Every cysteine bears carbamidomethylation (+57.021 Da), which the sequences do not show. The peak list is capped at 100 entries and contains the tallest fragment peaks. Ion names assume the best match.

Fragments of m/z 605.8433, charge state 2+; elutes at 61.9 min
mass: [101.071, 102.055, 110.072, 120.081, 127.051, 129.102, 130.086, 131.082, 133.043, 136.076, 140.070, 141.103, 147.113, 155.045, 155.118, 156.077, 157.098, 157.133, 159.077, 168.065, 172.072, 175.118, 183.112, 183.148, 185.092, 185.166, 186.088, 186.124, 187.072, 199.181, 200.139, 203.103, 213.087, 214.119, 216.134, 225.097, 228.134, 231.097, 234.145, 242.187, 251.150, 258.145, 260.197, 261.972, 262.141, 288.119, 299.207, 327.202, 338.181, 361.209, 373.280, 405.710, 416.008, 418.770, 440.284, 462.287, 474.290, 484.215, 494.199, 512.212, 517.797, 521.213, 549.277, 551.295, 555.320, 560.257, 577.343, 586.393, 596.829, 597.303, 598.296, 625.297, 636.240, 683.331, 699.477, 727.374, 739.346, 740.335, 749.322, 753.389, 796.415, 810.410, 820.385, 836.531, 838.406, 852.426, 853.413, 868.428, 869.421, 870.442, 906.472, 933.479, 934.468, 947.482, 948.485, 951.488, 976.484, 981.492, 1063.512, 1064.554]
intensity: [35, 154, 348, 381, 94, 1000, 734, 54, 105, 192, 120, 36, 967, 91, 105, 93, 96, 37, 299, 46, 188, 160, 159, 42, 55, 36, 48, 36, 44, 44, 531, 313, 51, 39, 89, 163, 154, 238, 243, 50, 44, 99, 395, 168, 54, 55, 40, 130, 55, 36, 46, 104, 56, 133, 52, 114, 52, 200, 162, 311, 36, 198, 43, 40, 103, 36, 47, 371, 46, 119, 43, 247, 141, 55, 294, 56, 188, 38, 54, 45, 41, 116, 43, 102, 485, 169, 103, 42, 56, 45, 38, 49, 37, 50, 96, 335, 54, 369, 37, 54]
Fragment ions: 147.113: y1 +K, 260.197: y2 +L, 373.280: y3 +L, 586.393: y6 +GGV, 699.477: y7 +I, 836.531: y8 +H, 418.770: y8(2+), 462.287: y9(2+) +S, 555.320: y11(2+) +GE, 159.077: b2 +TG, 288.119: b3 +E, 512.212: b5 +SH, 625.297: b6 +I, 739.346: b8 +GG, 838.406: b9 +V, 951.488: b10 +L, 129.102: y1-H2O, 130.086: y1-NH3, 242.187: y2-H2O, 517.797: y10-H2O(2+), 494.199: b5-H2O, 820.385: b9-H2O, 933.479: b10-H2O, 131.082: a2, 484.215: a5, 597.303: a6, 810.410: a9, 157.098: internal GV, 187.072: internal GE, 214.119: internal GGV, 225.097: internal SH, 228.134: internal IGG, 251.150: internal HI, 327.202: internal IGGV, 338.181: internal SHI, 102.055: Imm-E, 110.072: Imm-H
Interpretation: TGESHIGGVLLK
How sure: 99%
Other contenders: n/a
Calculated mass: 1209.6717 Da | Explained intensity: 57% | Bond coverage: 10 of 11 | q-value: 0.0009 | Cleavage: one end was not made by the enzyme

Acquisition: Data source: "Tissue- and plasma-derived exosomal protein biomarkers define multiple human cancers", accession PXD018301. Species in the dataset: Homo sapiens and Mus musculus. Recorded for this sample: material: exosomes from cell culture supernatant; extract: sequential ultracentrifugation, tryptic digest. Cleaved with trypsin. Fragmentation by HCD.